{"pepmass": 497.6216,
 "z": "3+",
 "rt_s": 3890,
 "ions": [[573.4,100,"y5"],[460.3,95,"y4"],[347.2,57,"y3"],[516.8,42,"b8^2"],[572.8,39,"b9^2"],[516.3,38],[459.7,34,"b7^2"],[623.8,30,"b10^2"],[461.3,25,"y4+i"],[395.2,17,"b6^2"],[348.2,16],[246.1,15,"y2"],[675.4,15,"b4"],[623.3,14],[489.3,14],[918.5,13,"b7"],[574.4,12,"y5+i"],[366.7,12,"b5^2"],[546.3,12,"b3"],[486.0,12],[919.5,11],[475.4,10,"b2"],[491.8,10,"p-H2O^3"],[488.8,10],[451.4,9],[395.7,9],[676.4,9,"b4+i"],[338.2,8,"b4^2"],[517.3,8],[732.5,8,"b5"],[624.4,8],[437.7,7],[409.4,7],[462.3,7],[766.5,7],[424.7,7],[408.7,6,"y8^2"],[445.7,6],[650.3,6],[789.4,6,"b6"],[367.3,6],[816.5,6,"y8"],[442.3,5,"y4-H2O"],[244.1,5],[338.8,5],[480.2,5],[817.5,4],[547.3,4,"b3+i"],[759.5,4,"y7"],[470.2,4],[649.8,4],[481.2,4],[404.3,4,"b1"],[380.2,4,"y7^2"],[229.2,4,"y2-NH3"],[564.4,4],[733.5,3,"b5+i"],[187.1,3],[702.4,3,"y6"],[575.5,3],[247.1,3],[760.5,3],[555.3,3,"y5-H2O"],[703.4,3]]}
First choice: (+304.21)-VAAEGGELLTAR
Confidence: 0.99
PTMs: a TMTpro tag on the N-terminus
Theoretical neutral mass: 1489.8425 Da
Error: +0.3 ppm
Intensity explained: 71%
Bonds covered: 10 of 11
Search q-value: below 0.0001
From protein: Exoenzymes regulatory protein AepA in lipid-linked oligosaccharide synthesis cluster (KY5_0439c, A0A291Q1R6)
Residues: 272-283
Residues whose order the peaks leave open: A11-R12

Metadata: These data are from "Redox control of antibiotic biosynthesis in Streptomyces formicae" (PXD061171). Sampled organism(s): Streptomyces formicae. Sample conditions: material: whole-cell biomass; medium: SFM agar; time: 5 days growth. Protease used: trypsin. Precursors were fragmented using CID; instrument: Orbitrap Eclipse. MS2 resolution: low (0.5 m/z tolerance).